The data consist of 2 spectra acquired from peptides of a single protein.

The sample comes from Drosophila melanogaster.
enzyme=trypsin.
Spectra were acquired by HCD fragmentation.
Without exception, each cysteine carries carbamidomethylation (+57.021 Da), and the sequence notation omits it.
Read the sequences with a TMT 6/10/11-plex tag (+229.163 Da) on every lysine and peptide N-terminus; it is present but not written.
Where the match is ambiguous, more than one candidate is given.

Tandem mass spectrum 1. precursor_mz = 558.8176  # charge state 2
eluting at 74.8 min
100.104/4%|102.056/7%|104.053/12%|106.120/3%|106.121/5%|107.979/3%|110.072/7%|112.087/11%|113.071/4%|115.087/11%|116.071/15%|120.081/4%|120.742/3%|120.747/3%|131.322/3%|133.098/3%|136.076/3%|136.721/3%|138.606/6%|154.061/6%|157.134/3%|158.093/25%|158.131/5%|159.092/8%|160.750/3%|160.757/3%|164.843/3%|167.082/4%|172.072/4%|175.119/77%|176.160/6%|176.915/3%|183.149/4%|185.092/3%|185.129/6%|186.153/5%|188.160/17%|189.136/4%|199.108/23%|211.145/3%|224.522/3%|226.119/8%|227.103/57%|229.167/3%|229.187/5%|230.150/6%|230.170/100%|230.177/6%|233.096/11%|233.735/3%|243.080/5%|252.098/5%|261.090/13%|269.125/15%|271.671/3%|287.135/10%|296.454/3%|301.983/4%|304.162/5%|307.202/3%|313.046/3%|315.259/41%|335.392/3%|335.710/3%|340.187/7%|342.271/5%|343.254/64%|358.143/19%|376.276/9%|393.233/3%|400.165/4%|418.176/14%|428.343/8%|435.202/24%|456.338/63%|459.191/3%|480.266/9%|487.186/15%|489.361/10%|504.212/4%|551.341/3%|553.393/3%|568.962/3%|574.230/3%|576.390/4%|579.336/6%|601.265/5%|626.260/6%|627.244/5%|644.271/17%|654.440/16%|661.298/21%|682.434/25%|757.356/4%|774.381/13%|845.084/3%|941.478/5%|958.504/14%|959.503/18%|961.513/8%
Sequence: LLPEMER 99%
Peak annotations: {"y1": 175.119, "y2": 304.162, "y3": 435.202, "y5": 661.298, "y6": 774.381, "b1": 343.254, "b2": 456.338, "b3": 553.393, "b4": 682.434, "y1-NH3": 158.093, "y2-NH3": 287.135, "y3-NH3": 418.176, "y5-NH3": 644.271, "y6-NH3": 757.356, "a1": 315.259, "a2": 428.343, "a4": 654.440, "int. LPE": 340.187, "int. PEM": 358.143, "int. PEME": 487.186, "imm. E": 102.056, "imm. M": 104.053, "imm. R-NH3": 112.087, "whole tag": 230.170}

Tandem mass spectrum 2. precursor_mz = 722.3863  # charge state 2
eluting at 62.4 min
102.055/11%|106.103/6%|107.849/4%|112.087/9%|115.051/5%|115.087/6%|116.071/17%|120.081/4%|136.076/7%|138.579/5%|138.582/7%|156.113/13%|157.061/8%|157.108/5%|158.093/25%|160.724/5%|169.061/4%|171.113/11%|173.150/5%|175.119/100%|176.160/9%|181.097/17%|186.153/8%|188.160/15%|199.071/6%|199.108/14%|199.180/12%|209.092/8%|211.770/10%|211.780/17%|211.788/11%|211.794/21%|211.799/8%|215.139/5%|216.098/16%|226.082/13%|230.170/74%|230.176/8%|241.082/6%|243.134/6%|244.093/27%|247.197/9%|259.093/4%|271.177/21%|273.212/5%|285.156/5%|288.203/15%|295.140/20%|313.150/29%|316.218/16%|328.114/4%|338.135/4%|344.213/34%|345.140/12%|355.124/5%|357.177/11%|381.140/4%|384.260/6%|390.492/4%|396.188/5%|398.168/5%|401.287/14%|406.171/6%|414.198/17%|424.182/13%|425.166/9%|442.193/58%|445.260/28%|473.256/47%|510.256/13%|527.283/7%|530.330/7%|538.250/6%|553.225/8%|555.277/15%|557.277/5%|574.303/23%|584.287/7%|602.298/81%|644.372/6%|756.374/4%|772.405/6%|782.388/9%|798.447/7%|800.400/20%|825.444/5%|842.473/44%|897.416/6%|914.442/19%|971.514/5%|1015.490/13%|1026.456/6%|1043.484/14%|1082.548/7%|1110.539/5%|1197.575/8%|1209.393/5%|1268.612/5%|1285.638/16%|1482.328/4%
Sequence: NEEPTNEIIR 99%
Peak annotations: {"y1": 175.119, "y2": 288.203, "y3": 401.287, "y4": 530.330, "y5": 644.372, "y7": 842.473, "y8": 971.514, "b1": 344.213, "b2": 473.256, "b3": 602.298, "b5": 800.400, "b6": 914.442, "b7": 1043.484, "y1-H2O": 157.108, "y1-NH3": 158.093, "y2-NH3": 271.177, "y3-NH3": 384.260, "y7-NH3": 825.444, "y9-H2O": 1082.548, "b3-H2O": 584.287, "b5-H2O": 782.388, "b6-NH3": 897.416, "b7-NH3": 1026.456, "a1": 316.218, "a2": 445.260, "a3": 574.303, "a5": 772.405, "a7": 1015.490, "int. PT-CO": 171.113, "int. PT-H2O": 181.097, "int. PT": 199.108, "int. EI-CO": 215.139, "int. TN": 216.098, "int. NE-H2O": 226.082, "int. EE-H2O": 241.082, "int. EI": 243.134, "int. NE": 244.093, "int. EE": 259.093, "int. PTN-H2O": 295.140, "int. PTN": 313.150, "int. TNE": 345.140, "int. NEI": 357.177, "int. EPTN": 442.193, "int. PTNEI": 555.277, "imm. E": 102.055, "imm. R-NH3": 112.087, "whole tag": 230.170}

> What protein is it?
Integrator complex subunit 3 (IntS3, Q7PLS8).

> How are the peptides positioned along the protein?
LLPEMER (282-288), NEEPTNEIIR (865-874).

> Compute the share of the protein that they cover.
17 of the 1068 residues, or 2%.